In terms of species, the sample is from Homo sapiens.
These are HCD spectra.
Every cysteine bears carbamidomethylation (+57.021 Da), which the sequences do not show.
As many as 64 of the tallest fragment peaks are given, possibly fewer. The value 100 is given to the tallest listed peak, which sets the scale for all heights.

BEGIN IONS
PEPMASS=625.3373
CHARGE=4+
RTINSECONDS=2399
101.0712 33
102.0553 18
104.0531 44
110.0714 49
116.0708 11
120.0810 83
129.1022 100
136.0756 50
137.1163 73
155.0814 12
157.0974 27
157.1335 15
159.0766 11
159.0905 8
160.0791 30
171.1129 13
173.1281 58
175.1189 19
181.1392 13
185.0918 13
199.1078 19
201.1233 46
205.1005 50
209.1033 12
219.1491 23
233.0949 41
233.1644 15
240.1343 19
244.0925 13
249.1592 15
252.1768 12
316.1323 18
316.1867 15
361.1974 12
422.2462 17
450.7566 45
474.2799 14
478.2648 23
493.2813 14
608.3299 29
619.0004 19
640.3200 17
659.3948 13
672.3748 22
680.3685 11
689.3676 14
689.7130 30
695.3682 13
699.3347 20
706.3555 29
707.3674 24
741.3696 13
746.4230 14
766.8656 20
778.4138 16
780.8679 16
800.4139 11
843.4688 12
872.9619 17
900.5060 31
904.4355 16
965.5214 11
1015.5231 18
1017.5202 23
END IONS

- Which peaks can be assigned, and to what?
  - a2, 205.1005
- imm H, 110.0714
- y8^2, 450.7566
- imm M, 104.0531
- b2, 233.0949
- imm Q, 101.0712
- y8, 900.5060
- y11^2, 608.3299
- y12^2, 672.3748
- y1, 175.1189
- b3-H2O, 316.1323
- y9, 1015.5231
- y7^2, 422.2462
- y16^2, 872.9619
- y14-NH3^2, 778.4138
- y3, 474.2799
- y6, 746.4230
- y19^3, 689.3676
- y5, 659.3948
- y7, 843.4688
- y2, 361.1974
- imm W, 159.0905

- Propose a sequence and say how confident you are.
    MTTVHAITATQKTVDGPSGKLWR (very strong, 99%)

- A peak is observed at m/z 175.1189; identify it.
  m/z 175.1189, ion y1, the last residue (R), charge 1+.

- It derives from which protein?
  Glyceraldehyde-3-phosphate dehydrogenase (GAPDH, P04406), residues 175 to 197.

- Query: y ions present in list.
  y1, y2, y3, y5, y6, y7, y8, y9, y11, y12, y16 and y19.